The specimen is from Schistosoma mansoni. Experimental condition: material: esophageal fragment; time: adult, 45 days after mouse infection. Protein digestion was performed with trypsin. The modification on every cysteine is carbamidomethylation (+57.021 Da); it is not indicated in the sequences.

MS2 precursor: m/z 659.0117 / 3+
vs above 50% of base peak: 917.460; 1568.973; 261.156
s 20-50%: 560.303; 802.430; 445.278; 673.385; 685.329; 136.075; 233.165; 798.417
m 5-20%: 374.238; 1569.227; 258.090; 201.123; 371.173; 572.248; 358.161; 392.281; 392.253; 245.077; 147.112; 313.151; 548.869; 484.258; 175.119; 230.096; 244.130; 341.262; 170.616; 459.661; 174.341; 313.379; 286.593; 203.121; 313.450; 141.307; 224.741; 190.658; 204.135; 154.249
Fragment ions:
y1 +K 147.11
y2 +G 204.14
y3 +G 261.16
y4 +I 374.24
y5 +A 445.28
y6 +D 560.30
y7 +I 673.39
y8 +E 802.43
y9 +D 917.46
b2 +DK 244.13
b5 +APC 572.25
b6 +I 685.33
b7 +L 798.42
internal PC-CO 230.10
internal DE 245.08
internal PC 258.09
internal IDE 358.16
internal PCI 371.17
internal PCIL 484.26
Call: DKAPCILFIDEIDAIGGK
Estimated probability: 99%
Also possible: none
Monoisotopic mass: 1974.0132 Da
Error: +0.0 ppm
Explained intensity: 63%
Backbone bonds with an ion: 13 of 17
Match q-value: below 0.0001
Taxon: Schistosoma mansoni
Measured neutral mass: 1974.013 Da